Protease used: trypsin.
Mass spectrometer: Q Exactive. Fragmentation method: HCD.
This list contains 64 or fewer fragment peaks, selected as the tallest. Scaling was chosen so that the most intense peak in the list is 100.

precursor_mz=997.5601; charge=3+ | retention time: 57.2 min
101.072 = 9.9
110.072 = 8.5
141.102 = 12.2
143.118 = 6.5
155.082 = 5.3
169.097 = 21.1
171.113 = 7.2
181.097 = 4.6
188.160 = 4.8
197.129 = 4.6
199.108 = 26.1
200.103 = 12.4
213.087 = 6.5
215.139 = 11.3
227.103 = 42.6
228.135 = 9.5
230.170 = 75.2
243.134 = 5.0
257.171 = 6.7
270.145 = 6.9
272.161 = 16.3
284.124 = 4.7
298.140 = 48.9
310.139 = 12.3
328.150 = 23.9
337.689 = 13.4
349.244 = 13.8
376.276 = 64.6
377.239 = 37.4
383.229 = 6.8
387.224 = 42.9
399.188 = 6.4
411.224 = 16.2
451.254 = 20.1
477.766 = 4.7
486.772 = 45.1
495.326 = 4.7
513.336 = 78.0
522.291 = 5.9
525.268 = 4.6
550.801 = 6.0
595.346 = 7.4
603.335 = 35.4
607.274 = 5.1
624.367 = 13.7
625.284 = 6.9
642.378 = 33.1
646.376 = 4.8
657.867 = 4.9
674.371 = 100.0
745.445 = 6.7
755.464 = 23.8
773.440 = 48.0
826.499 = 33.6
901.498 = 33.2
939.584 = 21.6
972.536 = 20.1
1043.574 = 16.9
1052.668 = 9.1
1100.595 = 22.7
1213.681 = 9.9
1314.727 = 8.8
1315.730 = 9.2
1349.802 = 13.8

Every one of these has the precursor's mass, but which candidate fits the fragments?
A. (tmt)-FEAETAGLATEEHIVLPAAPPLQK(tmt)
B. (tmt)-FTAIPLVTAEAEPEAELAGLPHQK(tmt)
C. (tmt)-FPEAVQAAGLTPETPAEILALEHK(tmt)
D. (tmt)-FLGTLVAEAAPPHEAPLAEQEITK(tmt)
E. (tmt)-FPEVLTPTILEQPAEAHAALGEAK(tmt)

Best fit: C

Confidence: confident
Identified fragments: 674.37 b4; 513.34 y2; 230.17 whole tag; 376.28 y1; 298.14 int(PEA); 773.44 b5; 227.10 int(PE); 377.24 b1; 603.34 b3; 826.50 y5; 901.50 b6; 642.38 y3; 199.11 int(TP); 328.15 int(TPE); 755.46 y4; 1100.60 b9; 939.58 y6; 169.10 int(PA); 972.54 b7; 1043.57 b8; 272.16 int(GLT); 411.22 int(PAEI); 349.24 a1; 1349.80 y10; 624.37 y3-H2O; 200.10 int(QA); 310.14 int(TPE-H2O); 141.10 int(PA-CO); 215.14 int(LT); 101.07 imm(Q); 1213.68 b10; 228.14 int(VQ); 1315.73 b11 13C; 1052.67 y7; 1314.73 b11; 110.07 imm(H); 595.35 int(PAEILA); 171.11 int(AV); 270.15 int(TPA); 625.28 int(PETPAE); 745.45 a5; 257.17 y2++; 143.12 int(AV-CO); 399.19 int(ETPA); 243.13 int(EI); 646.38 a4; 495.33 y2-H2O; 197.13 int(LT-H2O); 181.10 int(TP-H2O); 525.27 int(PEAVQ)